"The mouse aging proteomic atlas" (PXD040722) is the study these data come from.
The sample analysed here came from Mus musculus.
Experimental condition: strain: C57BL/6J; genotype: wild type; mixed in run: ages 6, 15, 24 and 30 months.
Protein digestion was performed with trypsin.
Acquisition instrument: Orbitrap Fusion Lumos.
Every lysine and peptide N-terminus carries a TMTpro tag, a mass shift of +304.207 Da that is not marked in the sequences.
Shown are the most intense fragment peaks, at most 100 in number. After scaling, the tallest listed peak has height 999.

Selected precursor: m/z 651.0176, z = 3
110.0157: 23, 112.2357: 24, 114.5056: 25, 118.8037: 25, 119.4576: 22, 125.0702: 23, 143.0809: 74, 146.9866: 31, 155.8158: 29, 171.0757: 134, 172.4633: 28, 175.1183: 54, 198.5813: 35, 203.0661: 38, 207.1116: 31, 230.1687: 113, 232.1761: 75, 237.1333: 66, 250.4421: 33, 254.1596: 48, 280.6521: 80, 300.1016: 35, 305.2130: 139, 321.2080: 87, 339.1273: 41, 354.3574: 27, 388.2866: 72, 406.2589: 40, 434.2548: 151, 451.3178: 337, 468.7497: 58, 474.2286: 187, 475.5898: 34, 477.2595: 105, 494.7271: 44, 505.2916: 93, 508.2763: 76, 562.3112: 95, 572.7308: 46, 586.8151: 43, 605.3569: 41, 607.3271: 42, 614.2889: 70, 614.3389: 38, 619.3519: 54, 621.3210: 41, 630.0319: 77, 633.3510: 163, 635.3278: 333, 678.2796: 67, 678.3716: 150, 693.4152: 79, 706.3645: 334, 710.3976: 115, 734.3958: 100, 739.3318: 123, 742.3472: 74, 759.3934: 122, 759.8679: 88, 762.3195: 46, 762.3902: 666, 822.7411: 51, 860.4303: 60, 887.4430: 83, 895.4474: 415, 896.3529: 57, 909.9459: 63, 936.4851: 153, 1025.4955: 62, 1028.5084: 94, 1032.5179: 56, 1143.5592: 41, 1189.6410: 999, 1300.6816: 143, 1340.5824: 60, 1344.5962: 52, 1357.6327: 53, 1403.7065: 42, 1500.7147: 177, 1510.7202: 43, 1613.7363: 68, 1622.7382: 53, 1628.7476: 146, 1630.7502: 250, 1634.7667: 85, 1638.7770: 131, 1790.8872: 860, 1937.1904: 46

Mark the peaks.
305.2130 -> whole tag | 406.2589 -> a(1) | 434.2548 -> b(1) | 451.3178 -> y(1) | 468.7497 -> y(6)++ | 505.2916 -> b(2) | 508.2763 -> b(7)++ | 562.3112 -> b(3) | 586.8151 -> y(8)-NH3++ | 605.3569 -> y(3)-H2O | 621.3210 -> b(9)++ | 633.3510 -> b(4) | 710.3976 -> y(4) | 734.3958 -> a(5) | 742.3472 -> b(12)-NH3++ | 759.3934 -> y(12)++ | 762.3902 -> b(5) | 936.4851 -> y(6) | 1189.6410 -> y(8) | 1300.6816 -> y(9)-H2O | 1500.7147 -> b(12)

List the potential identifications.
EAGAEPRPESGN[+0.9840]K
Probability: 90%
Close rivals: none found

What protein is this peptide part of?
Alpha-1,2-mannosyltransferase ALG9 (Alg9, Q8VDI9), residues 37 to 49.

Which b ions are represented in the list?
b1, b2, b3, b4, b5, b7, b9 and b12.